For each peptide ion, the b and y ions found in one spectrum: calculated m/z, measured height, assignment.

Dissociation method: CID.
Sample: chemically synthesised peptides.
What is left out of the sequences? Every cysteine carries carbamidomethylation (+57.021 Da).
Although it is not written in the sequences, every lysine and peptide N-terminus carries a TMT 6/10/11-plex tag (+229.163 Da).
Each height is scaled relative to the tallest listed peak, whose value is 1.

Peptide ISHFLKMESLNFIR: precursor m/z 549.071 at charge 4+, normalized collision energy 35
175.119 (0.040) "y1"
275.161 (0.030) "y4++"
284.176 (0.250) "b3++"
288.203 (0.030) "y2"
343.254 (0.120) "b1"
357.710 (0.490) "b4++"
375.219 (0.020) "y6++"
395.590 (1.000) "b6+++"
414.252 (0.190) "b5++"
430.286 (0.200) "b2"
435.271 (0.060) "y3"
439.740 (0.340) "y7++"
482.284 (0.970) "b8+++"
505.260 (0.360) "y8++"
511.295 (0.300) "b9+++"
567.345 (0.600) "b3"
587.004 (0.200) "b11+++"
588.666 (0.020) "y12+++"
592.881 (0.070) "b6++"
636.027 (0.150) "b12+++"
658.402 (0.040) "b7++"
662.398 (0.110) "y5"
673.722 (0.040) "b13+++"
683.889 (0.960) "y9++"
714.414 (0.050) "b4"
722.923 (0.080) "b8++"
740.431 (0.930) "y10++"
749.430 (0.430) "y6"
766.439 (0.040) "b9++"
813.966 (0.450) "y11++"
822.981 (0.020) "b10++"
878.473 (0.150) "y7"
880.003 (0.030) "b11++"
953.537 (0.020) "b12++"
1009.514 (0.110) "y8"
1010.079 (0.060) "b13++"

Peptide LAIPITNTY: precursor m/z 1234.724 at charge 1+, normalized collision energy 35
343.254 (0.020) "b1"
414.291 (0.390) "b2"
498.219 (0.020) "y4"
527.375 (1.000) "b3"
624.428 (0.040) "b4"
708.356 (0.370) "y6"
737.512 (0.300) "b5"
821.440 (0.080) "y7"
838.560 (0.160) "b6"
892.477 (0.020) "y8"
952.603 (0.210) "b7"
1053.651 (0.320) "b8"

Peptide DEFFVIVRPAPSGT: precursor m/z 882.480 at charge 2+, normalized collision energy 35
343.185 (0.292) "y7++"
345.197 (0.479) "b1"
361.172 (0.188) "y4"
392.719 (0.021) "y8++"
432.209 (0.021) "y5"
474.240 (0.562) "b2"
529.262 (0.146) "y6"
572.330 (0.021) "y11++"
618.353 (0.375) "b8++"
621.308 (0.500) "b3"
666.879 (0.104) "b9++"
685.363 (0.354) "y7"
702.398 (0.250) "b10++"
710.385 (0.042) "y13++"
768.377 (1.000) "b4"
784.431 (0.521) "y8"
794.440 (0.271) "b12++"
822.951 (0.292) "b13++"
867.445 (0.875) "b5"
897.515 (0.583) "y9"
980.529 (0.771) "b6"
996.584 (0.688) "y10"
1079.597 (0.438) "b7"
1143.652 (0.646) "y11"
1235.699 (0.229) "b8"
1290.720 (0.667) "y12"
1332.751 (0.042) "b9"
1403.788 (0.104) "b10"
1419.763 (0.417) "y13"
1587.873 (0.042) "b12"

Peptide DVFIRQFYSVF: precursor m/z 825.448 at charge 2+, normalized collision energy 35
345.197 (0.190) "b1"
430.763 (0.060) "b5++"
444.266 (0.080) "b2"
494.793 (0.050) "b6++"
568.327 (0.120) "b7++"
591.334 (0.190) "b3"
649.858 (0.280) "b8++"
662.318 (0.020) "y5"
693.374 (1.000) "b9++"
704.418 (0.180) "b4"
742.909 (1.000) "b10++"
860.519 (0.060) "b5"
946.478 (0.120) "y7"
988.578 (0.020) "b6"
1059.562 (0.060) "y8"
1135.646 (0.050) "b7"
1206.631 (0.170) "y9"
1298.709 (0.060) "b8"
1305.699 (0.220) "y10"
1385.741 (0.070) "b9"
1484.810 (0.020) "b10"

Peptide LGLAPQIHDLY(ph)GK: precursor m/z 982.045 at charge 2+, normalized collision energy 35
343.254 (0.130) "b1"
376.276 (0.270) "y1"
400.276 (0.230) "b2"
433.297 (0.150) "y2"
513.360 (0.590) "b3"
530.329 (0.010) "b8++"
577.794 (0.020) "y7++"
584.397 (0.960) "b4"
587.843 (0.050) "b9++"
641.823 (0.040) "y8++"
644.385 (0.050) "b10++"
676.327 (0.160) "y3"
681.450 (0.030) "b5"
690.350 (0.190) "y9++"
725.868 (0.020) "y10++"
782.410 (0.040) "y11++"
789.411 (0.650) "y4"
794.410 (0.020) "b12++"
809.508 (0.250) "b6"
810.921 (0.250) "y12++"
904.438 (0.670) "y5"
922.592 (0.420) "b7"
1041.497 (0.420) "y6"
1059.651 (0.220) "b8"
1154.581 (0.170) "y7"
1174.678 (0.590) "b9"
1282.639 (0.200) "y8"
1287.762 (0.130) "b10"
1379.692 (1.000) "y9"
1450.729 (0.200) "y10"
1530.792 (0.050) "b11"
1563.813 (0.050) "y11"
1587.813 (0.120) "b12"
1620.835 (0.080) "y12"

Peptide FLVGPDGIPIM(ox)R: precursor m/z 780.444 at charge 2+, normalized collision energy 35
377.239 (0.170) "b1"
490.323 (0.310) "b2"
532.291 (0.140) "y4"
589.391 (0.480) "b3"
646.413 (0.160) "b4"
702.397 (0.820) "y6"
817.424 (0.010) "y7"
858.492 (1.000) "b6"
914.476 (0.090) "y8"
915.514 (0.080) "b7"
971.498 (0.300) "y9"
1028.598 (0.270) "b8"
1070.566 (0.120) "y10"
1183.650 (0.080) "y11"
1238.735 (0.020) "b10"
1385.770 (0.030) "b11"

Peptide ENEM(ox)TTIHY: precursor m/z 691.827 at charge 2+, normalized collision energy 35
319.140 (0.378) "y2"
359.213 (0.022) "b1"
432.224 (0.044) "y3"
533.272 (0.022) "y4"
601.290 (1.000) "b8++"
602.298 (0.178) "b3"
749.334 (0.044) "b4"
850.381 (0.044) "b5"
951.429 (0.156) "b6"
1064.513 (0.733) "b7"

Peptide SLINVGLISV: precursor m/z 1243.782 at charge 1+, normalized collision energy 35
430.286 (0.090) "b2"
543.370 (0.180) "b3"
657.413 (0.400) "b4"
756.482 (0.490) "b5"
813.503 (0.420) "b6"
926.587 (0.850) "b7"
1039.671 (1.000) "b8"
1126.703 (0.430) "b9"